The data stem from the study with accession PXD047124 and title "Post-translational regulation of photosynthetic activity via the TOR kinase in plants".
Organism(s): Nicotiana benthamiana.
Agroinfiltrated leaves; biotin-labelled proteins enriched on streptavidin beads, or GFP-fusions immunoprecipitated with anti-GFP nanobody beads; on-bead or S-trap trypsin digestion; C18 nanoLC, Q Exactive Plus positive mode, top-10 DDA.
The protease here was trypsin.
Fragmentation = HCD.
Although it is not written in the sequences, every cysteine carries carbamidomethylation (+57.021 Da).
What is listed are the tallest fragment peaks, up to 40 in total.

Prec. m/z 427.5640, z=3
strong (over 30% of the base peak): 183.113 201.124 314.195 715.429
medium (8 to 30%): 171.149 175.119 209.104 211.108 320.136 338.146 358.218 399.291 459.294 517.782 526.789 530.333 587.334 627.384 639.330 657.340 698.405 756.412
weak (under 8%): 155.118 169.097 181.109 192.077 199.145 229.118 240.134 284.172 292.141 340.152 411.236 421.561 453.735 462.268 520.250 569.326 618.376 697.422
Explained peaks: {"201.12": "a2+", "211.11": "b2-H2O+", "229.12": "b2+", "320.14": "internal EAH-H2O", "338.15": "internal EAH", "340.15": "b3-H2O+", "358.22": "y6++", "421.56": "p-H2O+++", "462.27": "y8++", "517.78": "y9-H2O++", "526.79": "y9++", "569.33": "internal PIRAM", "618.38": "y5+", "698.41": "y6-NH3+", "715.43": "y6+"}
Proposed peptides:
- EVEAHPIRAMK: 0.90
Modifications: none
Chemical formula: C55H93N17O16S
Monoisotopic mass: 1279.6707 Da
Share of listed intensity explained: 45%
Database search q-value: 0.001
Precursor neutral mass: 1279.670 Da